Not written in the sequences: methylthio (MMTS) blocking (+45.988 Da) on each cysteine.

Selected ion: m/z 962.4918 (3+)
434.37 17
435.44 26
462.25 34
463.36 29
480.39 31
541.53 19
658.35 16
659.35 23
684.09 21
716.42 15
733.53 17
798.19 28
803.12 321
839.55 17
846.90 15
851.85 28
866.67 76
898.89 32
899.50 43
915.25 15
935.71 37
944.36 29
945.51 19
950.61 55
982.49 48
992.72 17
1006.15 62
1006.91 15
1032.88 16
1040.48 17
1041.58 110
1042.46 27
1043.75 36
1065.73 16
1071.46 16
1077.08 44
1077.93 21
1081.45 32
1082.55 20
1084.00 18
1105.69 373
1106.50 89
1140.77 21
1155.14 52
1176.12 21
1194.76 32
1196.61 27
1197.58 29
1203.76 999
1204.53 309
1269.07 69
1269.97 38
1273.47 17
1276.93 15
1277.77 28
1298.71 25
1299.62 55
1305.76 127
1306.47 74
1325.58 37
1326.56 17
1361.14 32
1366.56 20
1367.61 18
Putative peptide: QFGFPVGAATLSDEVGIDVGSHIAADLAK [99%]
PTMs: none
Calculated monoisotopic mass: 2884.4607 Da
Error: -2.5 ppm
Matched intensity: 58%
Bond coverage: 12 of 28
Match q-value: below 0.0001
From protein: Trifunctional enzyme subunit alpha, mitochondrial (BEMITA_LOCUS118, A0AAI8Y632)
Taxon: Bemisia tabaci
Precursor neutral mass: 2884.454 Da
Peak identities: 982.49 is y10 | 1196.61 is y12 | 684.09 is y14++ | 798.19 is y16++ | 898.89 is y18++ | 1006.15 is y20++ | 1041.58 is y21++ | 1077.08 is y22++ | 1105.69 is y23++ | 1155.14 is y24++ | 1203.76 is y25++ | 803.12 is y25+++ | 1305.76 is y27++ | 480.39 is b4 | 462.25 is b4-H2O | 659.35 is b6-NH3

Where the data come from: The sample comes from Bemisia tabaci. Sample conditions: material: whole adult insects; medium: cotton seedlings. The peptides come from proteins digested with trypsin. Acquisition instrument: LTQ Orbitrap Velos. Fragment m/z values are accurate only to about 0.5.